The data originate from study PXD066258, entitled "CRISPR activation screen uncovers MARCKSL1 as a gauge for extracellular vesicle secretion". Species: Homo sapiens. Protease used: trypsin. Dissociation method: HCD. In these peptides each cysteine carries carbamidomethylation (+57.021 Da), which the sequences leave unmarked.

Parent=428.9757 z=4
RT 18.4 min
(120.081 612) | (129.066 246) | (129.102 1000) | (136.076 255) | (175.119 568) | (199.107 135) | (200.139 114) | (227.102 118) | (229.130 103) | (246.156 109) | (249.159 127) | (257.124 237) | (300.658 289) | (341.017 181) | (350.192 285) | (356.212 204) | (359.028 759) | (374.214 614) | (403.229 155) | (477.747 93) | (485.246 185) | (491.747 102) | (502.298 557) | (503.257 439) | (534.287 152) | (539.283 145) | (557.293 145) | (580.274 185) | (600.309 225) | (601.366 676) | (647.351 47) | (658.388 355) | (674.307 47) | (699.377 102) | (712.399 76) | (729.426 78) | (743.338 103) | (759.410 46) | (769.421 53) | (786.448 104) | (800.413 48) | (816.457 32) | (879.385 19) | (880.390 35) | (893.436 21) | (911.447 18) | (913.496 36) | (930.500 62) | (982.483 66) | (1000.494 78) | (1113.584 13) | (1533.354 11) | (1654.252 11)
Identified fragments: y1 175.119, y2 246.156, y6++ 300.658, y4 374.214, y5-H2O 485.246, b9-H2O++ 491.747, y5 503.257, b5-H2O 539.283, b5 557.293, y6 600.309, b7 800.413, b9-H2O 982.483, b9 1000.494, b10 1113.584
Matches: {"EAKEVKDAEIPEGAAR": 0.99}
Calculated monoisotopic mass: 1711.8741 Da | Explained intensity: 29% | Backbone bonds with an ion: 8 of 15 | Protein match: Insulin receptor substrate 4 (IRS4, O14654) | Organism: Homo sapiens | Observed mass: 1711.874 Da | Residues the ladder does not order: E1-V5, K6-D7, A8-E9, G13-A14